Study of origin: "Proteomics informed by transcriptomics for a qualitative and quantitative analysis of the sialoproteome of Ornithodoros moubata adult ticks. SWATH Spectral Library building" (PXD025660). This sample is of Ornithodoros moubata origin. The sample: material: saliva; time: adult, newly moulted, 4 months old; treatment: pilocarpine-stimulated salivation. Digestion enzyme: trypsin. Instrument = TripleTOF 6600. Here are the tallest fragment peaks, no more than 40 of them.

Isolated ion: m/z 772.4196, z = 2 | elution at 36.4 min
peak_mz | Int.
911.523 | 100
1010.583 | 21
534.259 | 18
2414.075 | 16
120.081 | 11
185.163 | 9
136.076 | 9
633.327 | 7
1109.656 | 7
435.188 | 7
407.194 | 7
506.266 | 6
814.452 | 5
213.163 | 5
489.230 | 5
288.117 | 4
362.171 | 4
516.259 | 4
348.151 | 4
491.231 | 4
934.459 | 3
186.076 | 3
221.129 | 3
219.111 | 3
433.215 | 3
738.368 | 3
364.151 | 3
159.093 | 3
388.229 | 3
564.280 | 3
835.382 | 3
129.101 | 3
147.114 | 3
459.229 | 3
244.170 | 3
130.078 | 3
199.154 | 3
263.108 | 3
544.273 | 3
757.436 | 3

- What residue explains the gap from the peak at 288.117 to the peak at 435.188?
  That is a gap of 147.071, so it matches phenylalanine (F) (residue mass 147.068).

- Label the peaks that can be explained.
    147.114 y1
  757.436 y7
  814.452 y8
  911.523 y9
  1010.583 y10
  1109.656 y11
  288.117 b3
  435.188 b4
  534.259 b5
  633.327 b6
  129.101 y1-H2O
  516.259 b5-H2O
  407.194 a4
  506.266 a5
  263.108 int DF
  362.171 int DFV
  364.151 int TDF
  120.081 imm F

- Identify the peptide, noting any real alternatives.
  ATDFVVPGPGTLELK - very strong, 99%

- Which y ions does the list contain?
  y1, y7, y8, y9, y10 and y11.

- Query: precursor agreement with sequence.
  That is an error of -3.1 ppm, since the calculated m/z is 772.4220.